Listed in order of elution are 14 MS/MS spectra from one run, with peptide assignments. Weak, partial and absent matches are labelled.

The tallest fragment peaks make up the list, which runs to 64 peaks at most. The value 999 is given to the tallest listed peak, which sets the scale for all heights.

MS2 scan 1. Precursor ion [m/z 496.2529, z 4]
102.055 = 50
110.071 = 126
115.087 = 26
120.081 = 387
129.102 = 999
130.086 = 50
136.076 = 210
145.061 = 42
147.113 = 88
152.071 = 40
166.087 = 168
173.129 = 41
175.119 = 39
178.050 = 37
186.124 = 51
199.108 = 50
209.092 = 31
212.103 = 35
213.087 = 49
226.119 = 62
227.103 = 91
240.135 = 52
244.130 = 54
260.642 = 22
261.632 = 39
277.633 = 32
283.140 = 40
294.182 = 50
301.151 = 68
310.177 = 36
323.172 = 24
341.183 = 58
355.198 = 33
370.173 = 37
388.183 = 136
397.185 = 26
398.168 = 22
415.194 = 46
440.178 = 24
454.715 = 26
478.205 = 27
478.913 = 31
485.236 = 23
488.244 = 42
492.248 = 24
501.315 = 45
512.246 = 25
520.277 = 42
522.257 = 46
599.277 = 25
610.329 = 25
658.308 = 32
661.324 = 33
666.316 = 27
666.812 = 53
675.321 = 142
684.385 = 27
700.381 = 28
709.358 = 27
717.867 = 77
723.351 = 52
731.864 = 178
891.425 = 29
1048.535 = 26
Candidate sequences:
#1 (fo)-SGKNPNHFRPEGLPEKF (45%)
#2 SGK(fo)NPNHFRPEGLPEKF (30%)
#3 S(fo)GKNPNHFRPEGLPEKF (10%)
The site of the modification is ambiguous.
Species: Mus musculus | Measured neutral mass: 1980.982 Da
Ion assignments, taking the likeliest candidate: immonium E (102.055), immonium H (110.071), immonium F (120.081), a2 (145.061), y1 (166.087), y4++ (260.642), b3-H2O (283.140), y2 (294.182), b3 (301.151), int(PEK) (355.198), b4-H2O (397.185), b4-NH3 (398.168), b4 (415.194), b13+++ (488.244), b5 (512.246), y4 (520.277), y10++ (610.329), b12-H2O++ (666.316), b12-NH3++ (666.812), b12++ (675.321), b13-NH3++ (723.351), b13++ (731.864)

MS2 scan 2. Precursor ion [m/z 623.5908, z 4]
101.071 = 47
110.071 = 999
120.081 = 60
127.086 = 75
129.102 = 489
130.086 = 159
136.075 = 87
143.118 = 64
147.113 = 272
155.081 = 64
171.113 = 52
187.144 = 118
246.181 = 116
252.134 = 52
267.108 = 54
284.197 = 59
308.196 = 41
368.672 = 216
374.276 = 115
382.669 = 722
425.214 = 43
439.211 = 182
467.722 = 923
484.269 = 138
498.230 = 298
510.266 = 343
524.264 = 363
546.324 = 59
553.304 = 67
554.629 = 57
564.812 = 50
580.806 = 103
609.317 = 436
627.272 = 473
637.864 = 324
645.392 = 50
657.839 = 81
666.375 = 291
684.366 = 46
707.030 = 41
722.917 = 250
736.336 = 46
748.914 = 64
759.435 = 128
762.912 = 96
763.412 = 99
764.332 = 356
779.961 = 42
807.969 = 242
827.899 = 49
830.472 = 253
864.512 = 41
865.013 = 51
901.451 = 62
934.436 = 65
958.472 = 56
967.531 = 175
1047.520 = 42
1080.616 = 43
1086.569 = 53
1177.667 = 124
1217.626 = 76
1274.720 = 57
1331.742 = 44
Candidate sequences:
#1 (+26)-RAEDEHLGILGPPIHANVGDKVK (80%)
Measured neutral mass: 2490.334 Da
Ion assignments: immonium H (110.071), int(GP-CO) (127.086), y1-H2O (129.102), y1-NH3 (130.086), int(LG-CO) (143.118), y1 (147.113), int(GP) (155.081), int(LG) (171.113), y2 (246.181), int(GPP) (252.134), int(EH) (267.108), int(LGI) (284.197), int(PPI) (308.196), y3 (374.276), b6++ (382.669), b7++ (439.211), b8++ (467.722), y9++ (484.269), b4 (498.230), b9++ (524.264), y5 (546.324), b15+++ (554.629), b10++ (580.806), b11++ (609.317), b5 (627.272), y12++ (637.864), y6 (645.392), b12++ (657.839), y13++ (666.375), y14++ (722.917), a6 (736.336), y7 (759.435), b14++ (762.912), b14++ 13C (763.412), b6 (764.332), y16++ (807.969), y8 (830.472), y17++ (864.512), y17++ 13C (865.013), b8 (934.436), y9 (967.531), b9 (1047.520), y10 (1080.616), y11 (1177.667), b11 (1217.626), y12 (1274.720), y13 (1331.742)

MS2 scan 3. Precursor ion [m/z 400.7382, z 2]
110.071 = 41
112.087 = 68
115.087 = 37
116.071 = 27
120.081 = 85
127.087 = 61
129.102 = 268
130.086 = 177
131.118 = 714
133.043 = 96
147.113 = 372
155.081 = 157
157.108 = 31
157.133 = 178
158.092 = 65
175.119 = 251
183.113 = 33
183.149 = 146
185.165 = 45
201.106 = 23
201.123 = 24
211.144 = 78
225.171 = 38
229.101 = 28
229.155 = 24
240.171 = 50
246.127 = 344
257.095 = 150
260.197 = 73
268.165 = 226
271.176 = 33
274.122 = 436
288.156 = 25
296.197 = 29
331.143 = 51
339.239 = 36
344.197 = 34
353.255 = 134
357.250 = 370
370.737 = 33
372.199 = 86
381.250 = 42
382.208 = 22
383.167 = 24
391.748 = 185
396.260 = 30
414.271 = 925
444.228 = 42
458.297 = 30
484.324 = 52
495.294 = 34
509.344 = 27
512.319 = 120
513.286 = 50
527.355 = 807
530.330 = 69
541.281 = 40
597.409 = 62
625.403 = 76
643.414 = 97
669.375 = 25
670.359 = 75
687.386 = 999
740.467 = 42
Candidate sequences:
#1 LC(cam)IGPLK (99%)
Measured neutral mass: 799.462 Da | Order not fixed by the main ion series: none
Ion assignments: int(GP-CO) (127.087), y1-H2O (129.102), y1-NH3 (130.086), immonium C(cam) (133.043), y1 (147.113), int(GP) (155.081), int(PL-CO) (183.149), int(PL) (211.144), a2 (246.127), y2 (260.197), int(IGP) (268.165), b2 (274.122), int(C(cam)IG) (331.143), y3-H2O (339.239), y6++ (344.197), y3 (357.250), int(IGPL) (381.250), y4-H2O (396.260), y4 (414.271), b4 (444.228), a5 (513.286), y5 (527.355), b5 (541.281), y6-NH3 (670.359), y6 (687.386)

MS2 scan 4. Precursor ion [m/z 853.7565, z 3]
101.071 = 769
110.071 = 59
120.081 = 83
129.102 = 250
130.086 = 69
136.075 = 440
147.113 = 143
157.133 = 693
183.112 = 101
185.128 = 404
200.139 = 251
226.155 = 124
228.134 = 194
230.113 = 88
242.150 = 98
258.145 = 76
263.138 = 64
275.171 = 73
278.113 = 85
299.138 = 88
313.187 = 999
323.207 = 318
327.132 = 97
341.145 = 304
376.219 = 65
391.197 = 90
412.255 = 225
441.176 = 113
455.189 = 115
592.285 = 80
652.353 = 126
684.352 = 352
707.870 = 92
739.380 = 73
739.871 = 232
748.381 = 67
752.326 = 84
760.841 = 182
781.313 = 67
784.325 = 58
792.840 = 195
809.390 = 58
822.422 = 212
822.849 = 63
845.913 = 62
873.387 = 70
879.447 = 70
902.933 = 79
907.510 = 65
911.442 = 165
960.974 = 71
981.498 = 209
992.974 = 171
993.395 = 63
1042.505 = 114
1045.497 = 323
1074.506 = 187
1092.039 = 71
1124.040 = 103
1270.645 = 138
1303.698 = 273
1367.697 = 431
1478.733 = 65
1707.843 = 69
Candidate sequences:
#1 AIQVYYNPDQPPKPGM(ox)ID(-h2o)SATQK (35%)
#2 AIQVYYNPDQPPKP(ox)GMID(-h2o)SATQK (35%)
#3 AIQVYYNPDQPPKPGM(ox)IDS(-h2o)ATQK (15%)
The site of the modification is ambiguous.
Species: Mus musculus | Measured neutral mass: 2558.248 Da
Ion assignments, taking the likeliest candidate: immonium Q (101.071), y1-H2O (129.102), y1-NH3 (130.086), immonium Y (136.075), y1 (147.113), a2 (157.133), b2 (185.128), int(QV-CO) (200.139), int(PK) (226.155), int(QV) (228.134), int(TQ) (230.113), int(IQ) (242.150), y2-NH3 (258.145), int(VY) (263.138), y2 (275.171), int(YN) (278.113), int(YY-CO) (299.138), b3 (313.187), int(PPK) (323.207), int(YY) (327.132), int(PDQ) (341.145), y3 (376.219), int(QVY) (391.197), b4 (412.255), int(YYN) (441.176), int(NPDQ) (455.189), y13-CH4SO++ (652.353), y13++ (684.352), y14-H2O++ (739.380), y14-NH3++ (739.871), y14++ (748.381), y16-NH3++ (845.913), y17-CH4SO++ (879.447), y17-NH3++ (902.933), y17++ (911.442), y18-CH4SO++ (960.974), y10-CH4SO (981.498), y18++ (992.974), y19-CH4SO++ (1042.505), y10 (1045.497), y19++ (1074.506), y20-CH4SO++ (1092.039), y20++ (1124.040), y12 (1270.645), y13-CH4SO (1303.698), y13 (1367.697), y14-NH3 (1478.733), y16 (1707.843)

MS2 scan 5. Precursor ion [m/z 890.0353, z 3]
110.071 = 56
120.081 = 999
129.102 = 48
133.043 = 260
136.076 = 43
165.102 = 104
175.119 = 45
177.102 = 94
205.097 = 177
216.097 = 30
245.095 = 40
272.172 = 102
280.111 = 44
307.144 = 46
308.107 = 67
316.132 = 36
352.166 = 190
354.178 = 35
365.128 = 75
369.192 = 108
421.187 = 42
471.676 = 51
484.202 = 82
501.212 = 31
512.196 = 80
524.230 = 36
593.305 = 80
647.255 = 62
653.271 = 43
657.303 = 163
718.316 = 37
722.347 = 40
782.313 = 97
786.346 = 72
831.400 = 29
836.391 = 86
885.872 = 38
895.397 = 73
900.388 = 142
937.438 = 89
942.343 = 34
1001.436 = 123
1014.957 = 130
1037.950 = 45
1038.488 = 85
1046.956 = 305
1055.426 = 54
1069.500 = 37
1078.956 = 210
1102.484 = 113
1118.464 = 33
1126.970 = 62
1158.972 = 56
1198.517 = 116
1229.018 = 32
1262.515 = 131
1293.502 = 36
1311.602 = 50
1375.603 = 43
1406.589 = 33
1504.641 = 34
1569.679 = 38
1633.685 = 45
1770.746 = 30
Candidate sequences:
#1 FGFC(cam)PM(ox)AAHEEIC(cam)TTNEGVM(diox)YR (80%)
#2 FGFC(cam)P(ox)MAAHEEIC(cam)TTNEGVM(diox)YR (10%)
The site of the modification is ambiguous.
Species: Mus musculus | Measured neutral mass: 2667.084 Da
Ion assignments, taking the likeliest candidate: immonium H (110.071), immonium F (120.081), immonium C(cam) (133.043), immonium Y (136.076), y1 (175.119), a2 (177.102), b2 (205.097), int(TN) (216.097), int(PM(ox)) (245.095), int(FC(cam)-CO) (280.111), int(FC(cam)) (308.107), int(PM(ox)A) (316.132), b3 (352.166), int(GFC(cam)) (365.128), a4 (484.202), y3 (501.212), b4 (512.196), int(PM(ox)AAH) (524.230), b11++ (647.255), int(PM(ox)AAHE) (653.271), y5 (657.303), y6 (786.346), y14++ (885.872), y7 (900.388), y8 (1001.436), y18-CH4SO++ (1046.956), y18++ (1078.956), y9 (1102.484), y19-CH4SO++ (1126.970), y19++ (1158.972), y10 (1262.515), b11 (1293.502), y11 (1375.603), b12 (1406.589), y12 (1504.641), y13 (1633.685), y14 (1770.746)

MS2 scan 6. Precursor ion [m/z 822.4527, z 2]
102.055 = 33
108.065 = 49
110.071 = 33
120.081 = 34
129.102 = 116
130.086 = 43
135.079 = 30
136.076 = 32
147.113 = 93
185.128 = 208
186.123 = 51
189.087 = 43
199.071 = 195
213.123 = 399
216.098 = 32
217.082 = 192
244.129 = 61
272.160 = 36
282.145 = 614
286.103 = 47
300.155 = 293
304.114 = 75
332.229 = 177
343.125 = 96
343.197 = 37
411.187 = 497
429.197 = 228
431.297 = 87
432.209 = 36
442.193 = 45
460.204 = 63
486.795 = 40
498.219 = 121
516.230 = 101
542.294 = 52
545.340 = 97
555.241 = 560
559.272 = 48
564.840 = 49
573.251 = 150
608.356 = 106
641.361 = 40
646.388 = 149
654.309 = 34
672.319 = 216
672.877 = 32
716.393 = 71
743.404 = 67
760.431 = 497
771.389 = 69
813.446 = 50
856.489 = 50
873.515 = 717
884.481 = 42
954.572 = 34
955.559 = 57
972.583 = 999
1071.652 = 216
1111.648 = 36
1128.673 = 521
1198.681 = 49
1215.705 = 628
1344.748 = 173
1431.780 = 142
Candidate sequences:
#1 (fo)-AISESGVVINTNVGKK (90%)
Species: Mus musculus | Measured neutral mass: 1642.891 Da | Order not fixed by the main ion series: A1-I2, G14-K15
Ion assignments: immonium E (102.055), y1-H2O (129.102), y1-NH3 (130.086), y1 (147.113), a2 (185.128), int(GK) (186.123), int(SE-CO) (189.087), int(SE-H2O) (199.071), b2 (213.123), int(NT) (216.098), int(SE) (217.082), int(SGV) (244.129), a3 (272.160), b3-H2O (282.145), int(SES-H2O) (286.103), b3 (300.155), int(SES) (304.114), y3 (332.229), int(SGVV) (343.197), b4-H2O (411.187), b4 (429.197), y4 (431.297), y9++ (486.795), b5-H2O (498.219), b5 (516.230), y5 (545.340), b6-H2O (555.241), y11++ (564.840), b6 (573.251), y12++ (608.356), y6 (646.388), b7-H2O (654.309), b7 (672.319), y13++ (672.877), y14++ (716.393), y7-NH3 (743.404), y7 (760.431), b8 (771.389), precursor-H2O++ (813.446), y8-NH3 (856.489), y8 (873.515), y9-H2O (954.572), y9-NH3 (955.559), y9 (972.583), y10 (1071.652), y11-NH3 (1111.648), y11 (1128.673), y12-NH3 (1198.681), y12 (1215.705), y13 (1344.748), y14 (1431.780)

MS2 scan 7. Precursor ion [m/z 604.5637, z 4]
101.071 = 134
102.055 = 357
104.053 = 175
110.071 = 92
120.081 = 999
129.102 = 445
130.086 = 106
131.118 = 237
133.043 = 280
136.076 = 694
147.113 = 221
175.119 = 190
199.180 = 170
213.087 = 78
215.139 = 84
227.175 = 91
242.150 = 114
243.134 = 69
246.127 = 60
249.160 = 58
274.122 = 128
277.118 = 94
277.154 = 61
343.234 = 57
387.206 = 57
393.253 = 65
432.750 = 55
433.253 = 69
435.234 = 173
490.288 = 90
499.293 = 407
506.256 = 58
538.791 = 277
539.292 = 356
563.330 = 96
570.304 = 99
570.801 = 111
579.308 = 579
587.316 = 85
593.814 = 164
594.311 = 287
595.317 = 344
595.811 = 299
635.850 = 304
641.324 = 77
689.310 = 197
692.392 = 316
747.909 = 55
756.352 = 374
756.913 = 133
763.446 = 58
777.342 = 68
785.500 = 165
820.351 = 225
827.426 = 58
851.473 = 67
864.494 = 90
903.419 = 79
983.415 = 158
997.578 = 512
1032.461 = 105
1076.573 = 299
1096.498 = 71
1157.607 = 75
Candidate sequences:
#1 (fo)-NLKQEDFELLC(cam)PDGTRKPVK (75%)
Measured neutral mass: 2414.226 Da
Ion assignments: immonium Q (101.071), immonium E (102.055), immonium F (120.081), y1-H2O (129.102), y1-NH3 (130.086), immonium C(cam) (133.043), y1 (147.113), int(LL-CO) (199.180), int(PD) (213.087), int(EL-CO) (215.139), int(LL) (227.175), int(EL) (243.134), int(LC(cam)-CO) (246.127), int(LC(cam)) (274.122), int(FE) (277.118), y3 (343.234), int(LLC(cam)) (387.206), y7++ (393.253), y9-H2O++ (490.288), y9++ (499.293), y10-H2O++ (570.304), y10-H2O++ 13C (570.801), y10++ (579.308), y11++ (635.850), b5 (641.324), y12++ (692.392), y13-H2O++ (747.909), b6 (756.352), y13++ (756.913), y7 (785.500), b7 (903.419), y9 (997.578), b8 (1032.461), y10 (1157.607)

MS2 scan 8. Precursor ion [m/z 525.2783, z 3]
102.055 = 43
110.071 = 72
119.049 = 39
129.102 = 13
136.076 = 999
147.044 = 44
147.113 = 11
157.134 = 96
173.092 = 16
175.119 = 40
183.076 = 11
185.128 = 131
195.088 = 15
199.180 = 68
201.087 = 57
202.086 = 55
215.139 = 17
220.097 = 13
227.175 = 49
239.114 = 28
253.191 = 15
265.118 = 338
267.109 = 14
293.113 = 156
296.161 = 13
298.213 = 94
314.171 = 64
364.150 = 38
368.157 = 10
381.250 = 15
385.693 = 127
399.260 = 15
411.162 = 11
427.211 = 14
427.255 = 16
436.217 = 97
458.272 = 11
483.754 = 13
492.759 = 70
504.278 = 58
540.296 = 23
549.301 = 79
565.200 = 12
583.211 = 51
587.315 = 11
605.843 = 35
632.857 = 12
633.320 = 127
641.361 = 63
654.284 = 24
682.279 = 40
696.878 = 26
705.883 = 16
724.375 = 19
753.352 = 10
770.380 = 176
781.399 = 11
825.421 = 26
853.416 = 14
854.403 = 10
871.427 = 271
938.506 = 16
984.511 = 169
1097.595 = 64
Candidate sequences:
#1 YEALLLTHETS(fo)IR (55%)
#2 YEALLLTHET(fo)SIR (35%)
The site of the modification is ambiguous.
Species: Mus musculus | Measured neutral mass: 1572.813 Da
Ion assignments, taking the likeliest candidate: immonium E (102.055), immonium H (110.071), immonium Y (136.076), int(AL-CO) (157.134), int(EA-CO) (173.092), y1 (175.119), int(EA-H2O) (183.076), int(AL) (185.128), int(LL-CO) (199.180), int(EA) (201.087), int(LT) (215.139), int(LL) (227.175), int(TH) (239.114), a2 (265.118), int(HE) (267.109), b2 (293.113), int(EAL-H2O) (296.161), int(ALL) (298.213), int(EAL) (314.171), b3 (364.150), int(THE) (368.157), y6++ (385.693), y7-H2O++ (427.211), int(EALL) (427.255), y7++ (436.217), y8-H2O++ (483.754), y8++ (492.759), y4 (504.278), y9-H2O++ (540.296), y9++ (549.301), y10++ (605.843), y5 (633.320), y11++ (641.361), y12-H2O++ (696.878), y12++ (705.883), y6-NH3 (753.352), y6 (770.380), y7-H2O (853.416), y7-NH3 (854.403), y7 (871.427), y8 (984.511), y9 (1097.595)

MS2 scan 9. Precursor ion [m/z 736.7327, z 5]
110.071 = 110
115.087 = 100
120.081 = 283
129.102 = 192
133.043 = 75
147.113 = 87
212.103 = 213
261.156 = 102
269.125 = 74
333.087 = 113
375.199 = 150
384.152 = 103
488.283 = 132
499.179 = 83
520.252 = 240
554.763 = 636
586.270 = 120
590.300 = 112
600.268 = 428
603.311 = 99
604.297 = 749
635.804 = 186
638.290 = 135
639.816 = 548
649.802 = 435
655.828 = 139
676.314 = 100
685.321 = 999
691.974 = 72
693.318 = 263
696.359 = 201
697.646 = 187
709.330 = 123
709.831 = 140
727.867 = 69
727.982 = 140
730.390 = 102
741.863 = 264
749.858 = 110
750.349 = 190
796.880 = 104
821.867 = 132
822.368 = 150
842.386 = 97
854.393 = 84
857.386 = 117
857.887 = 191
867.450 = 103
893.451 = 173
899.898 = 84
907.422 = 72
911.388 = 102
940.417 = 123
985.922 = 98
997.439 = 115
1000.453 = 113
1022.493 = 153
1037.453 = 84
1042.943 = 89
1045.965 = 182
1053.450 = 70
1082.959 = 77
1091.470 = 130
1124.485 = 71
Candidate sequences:
#1 ERFPSLHGDC(cam)VALPNGDDGEC(cam)RGNLFM(diox)DINNK (35%)
Measured neutral mass: 3678.627 Da
Ion assignments: immonium H (110.071), immonium F (120.081), y1-H2O (129.102), immonium C(cam) (133.043), y1 (147.113), y2 (261.156), b2-NH3 (269.125), int(GDC(cam)) (333.087), y3 (375.199), int(PNGD) (384.152), y4 (488.283), int(PNGDD) (499.179), b9++ (520.252), b10++ (600.268), y5 (603.311), b11++ (649.802), b12-H2O++ (676.314), b12++ (685.321), b6 (730.390), b13++ (741.863), y13++ (821.867), y13++ 13C (822.368), b7 (867.450)

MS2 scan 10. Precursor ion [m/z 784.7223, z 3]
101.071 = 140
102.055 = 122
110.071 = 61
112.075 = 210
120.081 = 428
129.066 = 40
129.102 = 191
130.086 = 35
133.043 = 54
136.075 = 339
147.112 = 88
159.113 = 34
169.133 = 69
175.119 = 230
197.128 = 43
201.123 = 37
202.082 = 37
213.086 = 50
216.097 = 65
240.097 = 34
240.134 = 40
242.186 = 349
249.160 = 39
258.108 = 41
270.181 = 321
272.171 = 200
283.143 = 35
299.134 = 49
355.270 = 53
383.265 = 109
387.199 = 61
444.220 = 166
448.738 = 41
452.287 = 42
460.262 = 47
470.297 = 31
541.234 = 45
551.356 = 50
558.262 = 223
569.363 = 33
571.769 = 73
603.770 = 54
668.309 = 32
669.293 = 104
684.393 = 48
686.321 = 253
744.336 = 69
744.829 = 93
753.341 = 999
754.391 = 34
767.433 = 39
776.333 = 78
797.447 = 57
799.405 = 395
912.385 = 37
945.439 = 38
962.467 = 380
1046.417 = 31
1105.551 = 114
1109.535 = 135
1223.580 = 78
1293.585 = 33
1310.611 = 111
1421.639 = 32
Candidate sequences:
#1 K(fo)LISVDTEQSNFYLQNGPDR (40%)
#2 KLIS(fo)VDTEQSNFYLQNGPDR (30%)
#3 (fo)-KLISVDTEQSNFYLQNGPDR (15%)
The site of the modification is ambiguous.
Species: Mus musculus | Measured neutral mass: 2351.145 Da
Ion assignments, taking the likeliest candidate: immonium Q (101.071), immonium E (102.055), immonium F (120.081), a1 (129.102), immonium Y (136.075), y1 (175.119), int(IS) (201.123), int(SN) (202.082), int(PD) (213.086), int(QS) (216.097), int(EQ-H2O) (240.097), a2 (242.186), int(EQ) (258.108), b2 (270.181), a3 (355.270), b3 (383.265), y3 (387.199), y4 (444.220), b8-H2O++ (448.738), b4-H2O (452.287), b4 (470.297), y5-NH3 (541.234), b5-H2O (551.356), y5 (558.262), b5 (569.363), y6-H2O (668.309), y6-NH3 (669.293), b6 (684.393), y6 (686.321), b7-H2O (767.433), y7 (799.405), y8-NH3 (945.439), y8 (962.467), y9 (1109.535), y10 (1223.580), y11-NH3 (1293.585), y11 (1310.611), y12-NH3 (1421.639)

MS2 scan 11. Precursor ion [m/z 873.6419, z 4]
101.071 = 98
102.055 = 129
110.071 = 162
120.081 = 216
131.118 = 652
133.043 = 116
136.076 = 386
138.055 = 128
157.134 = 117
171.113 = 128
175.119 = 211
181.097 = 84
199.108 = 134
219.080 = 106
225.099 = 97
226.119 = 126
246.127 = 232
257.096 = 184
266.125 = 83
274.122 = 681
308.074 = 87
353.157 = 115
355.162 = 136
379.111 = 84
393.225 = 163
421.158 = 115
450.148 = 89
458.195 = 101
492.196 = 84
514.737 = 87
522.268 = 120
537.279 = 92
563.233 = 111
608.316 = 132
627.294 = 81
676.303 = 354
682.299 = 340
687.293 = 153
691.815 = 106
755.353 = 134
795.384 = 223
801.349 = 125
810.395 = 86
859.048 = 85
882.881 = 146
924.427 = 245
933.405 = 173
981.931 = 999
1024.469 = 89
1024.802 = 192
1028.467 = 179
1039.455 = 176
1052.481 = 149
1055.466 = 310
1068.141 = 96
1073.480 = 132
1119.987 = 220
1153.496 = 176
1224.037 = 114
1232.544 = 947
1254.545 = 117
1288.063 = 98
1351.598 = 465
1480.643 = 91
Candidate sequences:
#1 LC(cam)M(ox)AALSHQPQEFPTYVEPTNDEIC(cam)EAFR, carrying a sodium ion in place of a proton (+21.982 Da) at an undetermined site (90%)
Species: Mus musculus | Measured neutral mass: 3490.538 Da
Ion assignments: immonium Q (101.071), immonium E (102.055), immonium H (110.071), immonium F (120.081), immonium C(cam) (133.043), immonium Y (136.076), int(PT-CO) (171.113), y1 (175.119), int(PT-H2O) (181.097), int(PT) (199.108), int(M(ox)A) (219.080), int(SH) (225.099), int(QP) (226.119), a2 (246.127), int(HQ) (266.125), b2 (274.122), int(C(cam)M(ox)) (308.074), int(SHQ) (353.157), int(PQE) (355.162), int(C(cam)M(ox)A) (379.111), y3 (393.225), b3 (421.158), int(C(cam)M(ox)AA) (450.148), b4 (492.196), b9++ (514.737), y4 (522.268), b5 (563.233), b11++ (627.294), y5 (682.299), b12++ (691.815), y6 (795.384), y13++ (801.349), y14++ (882.881), y7 (924.427), y15++ (933.405), y16++ (981.931), y26+++ (1024.469), y26+++ 13C (1024.802), b9 (1028.467), y8 (1039.455), y17++ (1055.466), y27+++ (1073.480), y18++ (1119.987), y9 (1153.496), y20-NH3++ (1224.037), y20++ (1232.544), y10 (1254.545), y21-NH3++ (1288.063), y11 (1351.598)

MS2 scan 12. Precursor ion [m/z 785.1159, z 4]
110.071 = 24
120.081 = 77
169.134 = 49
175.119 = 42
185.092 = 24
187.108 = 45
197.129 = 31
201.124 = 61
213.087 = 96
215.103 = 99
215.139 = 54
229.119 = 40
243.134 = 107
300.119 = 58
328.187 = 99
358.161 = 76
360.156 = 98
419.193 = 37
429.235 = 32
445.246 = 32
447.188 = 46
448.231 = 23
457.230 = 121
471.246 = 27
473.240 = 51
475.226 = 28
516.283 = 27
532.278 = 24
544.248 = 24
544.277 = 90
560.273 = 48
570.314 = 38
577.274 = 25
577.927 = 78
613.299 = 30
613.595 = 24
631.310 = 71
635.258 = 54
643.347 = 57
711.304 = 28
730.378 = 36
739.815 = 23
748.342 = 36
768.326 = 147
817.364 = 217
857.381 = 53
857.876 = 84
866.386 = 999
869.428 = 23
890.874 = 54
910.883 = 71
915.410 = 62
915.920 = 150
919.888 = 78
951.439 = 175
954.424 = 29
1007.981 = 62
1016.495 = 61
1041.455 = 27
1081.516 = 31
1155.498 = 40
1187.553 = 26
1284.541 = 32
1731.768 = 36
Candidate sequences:
#1 VDLEISPDFLAVP(ox)VGGHENSHC(cam)IC(cam)GNER (15%)
#2 VDLEISPDFLAVPVGGH(ox)ENSHC(cam)IC(cam)GNER (10%)
#3 VDLEISPDFLAVPVGGHENSH(ox)C(cam)IC(cam)GNER (10%)
The site of the modification is ambiguous.
Measured neutral mass: 3136.434 Da
Ion assignments, taking the likeliest candidate: immonium H (110.071), immonium F (120.081), y1 (175.119), a2 (187.108), b2 (215.103), b3 (328.187), a4 (429.235), b4 (457.230), y4 (475.226), b5 (570.314), y16+++ (613.595), y5 (635.258), y6 (748.342), b8 (869.428), y16-H2O++ (910.883), y16++ (919.888), b9 (1016.495)

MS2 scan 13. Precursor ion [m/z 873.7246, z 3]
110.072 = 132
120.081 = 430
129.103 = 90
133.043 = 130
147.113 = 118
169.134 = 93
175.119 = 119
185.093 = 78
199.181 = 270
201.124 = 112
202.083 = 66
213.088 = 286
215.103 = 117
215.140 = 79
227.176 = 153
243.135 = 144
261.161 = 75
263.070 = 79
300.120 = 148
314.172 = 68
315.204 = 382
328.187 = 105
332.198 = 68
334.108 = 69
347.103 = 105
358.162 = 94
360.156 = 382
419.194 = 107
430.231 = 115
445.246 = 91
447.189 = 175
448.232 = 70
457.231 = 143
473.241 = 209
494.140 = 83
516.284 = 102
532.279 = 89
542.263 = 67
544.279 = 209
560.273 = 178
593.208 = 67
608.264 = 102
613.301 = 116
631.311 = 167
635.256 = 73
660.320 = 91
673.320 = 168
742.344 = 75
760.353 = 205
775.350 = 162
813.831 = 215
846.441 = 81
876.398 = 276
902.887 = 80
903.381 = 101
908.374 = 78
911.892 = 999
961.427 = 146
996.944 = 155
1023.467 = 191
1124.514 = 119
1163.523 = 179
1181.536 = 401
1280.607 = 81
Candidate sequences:
#1 LLSNW(kyn)EVC(cam)ADM(ox)VGTFTDTEDPAK (80%)
Measured neutral mass: 2618.152 Da
Ion assignments: immonium F (120.081), y1-H2O (129.103), immonium C(cam) (133.043), y1 (147.113), a2 (199.181), y2-NH3 (201.124), b2 (227.176), y3 (315.204), int(ADM(ox)) (334.108), int(C(cam)AD) (347.103), int(W(kyn)EV) (419.194), y4 (430.231), int(C(cam)ADM(ox)) (494.140), y6 (660.320), y7 (775.350), b7 (846.441), y8 (876.398), y9 (1023.467), y10 (1124.514), y11-H2O (1163.523), y11 (1181.536), y12 (1280.607)

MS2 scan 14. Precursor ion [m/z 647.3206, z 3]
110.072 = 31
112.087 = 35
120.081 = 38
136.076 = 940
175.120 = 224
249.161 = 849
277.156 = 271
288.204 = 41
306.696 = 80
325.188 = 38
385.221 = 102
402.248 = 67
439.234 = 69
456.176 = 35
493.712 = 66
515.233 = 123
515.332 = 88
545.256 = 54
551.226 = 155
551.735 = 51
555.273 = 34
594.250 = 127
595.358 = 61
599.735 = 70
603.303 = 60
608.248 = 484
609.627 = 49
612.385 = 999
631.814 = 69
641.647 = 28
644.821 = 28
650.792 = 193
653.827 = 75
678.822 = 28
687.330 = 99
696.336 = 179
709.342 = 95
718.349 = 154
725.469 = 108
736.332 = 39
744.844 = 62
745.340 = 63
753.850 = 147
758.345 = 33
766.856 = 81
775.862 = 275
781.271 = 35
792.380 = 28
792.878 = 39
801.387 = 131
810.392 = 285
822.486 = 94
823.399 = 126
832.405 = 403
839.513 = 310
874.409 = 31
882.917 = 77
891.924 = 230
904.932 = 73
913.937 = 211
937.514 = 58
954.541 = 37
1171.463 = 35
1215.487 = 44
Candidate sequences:
#1 LYIDETVNDNIPLNLR, carrying a calcium ion in place of two protons (+37.947 Da) at an undetermined site (90%)
Species: Mus musculus | Measured neutral mass: 1938.940 Da
Ion assignments: immonium R-NH3 (112.087), immonium Y (136.076), y1 (175.120), a2 (249.161), b2 (277.156), y2 (288.204), y5++ (306.696), int(NIP) (325.188), y3-NH3 (385.221), y3 (402.248), y4 (515.332), y9-NH3++ (545.256), y14+++ (555.273), y5-NH3 (595.358), y10++ (603.303), y15+++ (609.627), y5 (612.385), precursor-NH3+++ (641.647), y11-H2O++ (644.821), y11++ (653.827), y12-H2O++ (709.342), y12++ (718.349), y6 (725.469), y13-H2O++ (766.856), y13++ (775.862), y7-NH3 (822.486), y14-H2O++ (823.399), y14++ (832.405), y7 (839.513), y15-H2O++ (904.932), y15++ (913.937), b10 (1215.487)

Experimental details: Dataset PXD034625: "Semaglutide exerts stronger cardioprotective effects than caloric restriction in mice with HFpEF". Sample: Mus musculus. Experimental condition: material: blood plasma. enzyme=trypsin. MS/MS fragmentation: HCD.